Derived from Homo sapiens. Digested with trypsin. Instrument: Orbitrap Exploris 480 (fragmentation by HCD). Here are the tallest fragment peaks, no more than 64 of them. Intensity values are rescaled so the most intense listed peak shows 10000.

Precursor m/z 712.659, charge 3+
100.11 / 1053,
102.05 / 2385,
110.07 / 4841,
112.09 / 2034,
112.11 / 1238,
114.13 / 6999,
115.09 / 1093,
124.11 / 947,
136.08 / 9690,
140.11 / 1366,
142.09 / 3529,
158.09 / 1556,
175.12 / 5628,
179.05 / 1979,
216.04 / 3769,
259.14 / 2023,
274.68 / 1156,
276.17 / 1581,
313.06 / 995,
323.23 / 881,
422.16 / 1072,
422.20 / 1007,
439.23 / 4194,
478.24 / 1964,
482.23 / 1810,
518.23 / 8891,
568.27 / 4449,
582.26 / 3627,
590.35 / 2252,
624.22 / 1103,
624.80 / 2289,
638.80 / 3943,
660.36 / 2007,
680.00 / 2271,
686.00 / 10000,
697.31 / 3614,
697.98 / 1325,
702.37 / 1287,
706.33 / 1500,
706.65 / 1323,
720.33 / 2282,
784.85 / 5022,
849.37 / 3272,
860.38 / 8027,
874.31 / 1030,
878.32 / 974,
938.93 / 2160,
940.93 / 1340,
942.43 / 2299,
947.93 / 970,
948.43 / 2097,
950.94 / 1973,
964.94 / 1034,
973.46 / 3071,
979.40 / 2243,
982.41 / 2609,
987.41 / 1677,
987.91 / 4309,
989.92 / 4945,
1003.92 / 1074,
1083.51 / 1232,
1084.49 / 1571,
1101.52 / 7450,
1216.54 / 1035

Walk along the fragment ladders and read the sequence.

The precursor, m/z 712.659 with charge state 3+, has neutral mass 2134.955 Da.

Here is the y series, read from the C-terminus and starting from water plus a proton (19.018):
y1 175.12: +156.10 = R
y2 276.17: +101.05 = T
y3 439.23: +163.06 = Y
y4 568.27: +129.04 = E
y5 697.31: +129.04 = E
y6 860.38: +163.07 = Y
y7 973.46: +113.08 = L/I
y8 1101.52: +128.06 = Q
y9 1216.54: +115.02 = D
Last y ion to whole peptide (MH+): 919.42 = a stretch of undetermined residues

Partial sequence: {919.42}DQLYEEYTR. L is written for L/I.

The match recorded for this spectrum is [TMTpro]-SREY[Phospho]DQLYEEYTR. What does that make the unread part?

- [TMTpro]-SREY[Phospho]: calculated 919.413, observed 919.42
The whole peptide comes to 2134.953 Da, against 2134.955 measured.

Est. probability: 0.99
Fragment annotation: 102.05 [Imm-E]; 112.09 [Imm-R-NH3]; 136.08 [Imm-Y]; 158.09 [y1-NH3]; 175.12 [y1]; 216.04 [Imm-Y(ph)]; 259.14 [y2-NH3]; 274.68 [b2 2+]; 276.17 [y2]; 422.16 [int YEE]; 422.20 [y3-NH3]; 439.23 [y3]; 518.23 [b5 2+]; 568.27 [y4]; 582.26 [b6 2+]; 638.80 [b7 2+]; 660.36 [b3-NH3]; 680.00 [precursor-H3PO4 3+]; 697.31 [y5]; 706.65 [precursor-H2O 3+]; 720.33 [b8 2+]; 784.85 [b9 2+]; 849.37 [b10 2+]; 860.38 [y6]; 973.46 [y7]; 1083.51 [y8-H2O]; 1084.49 [y8-NH3]; 1101.52 [y8]; 1216.54 [y9]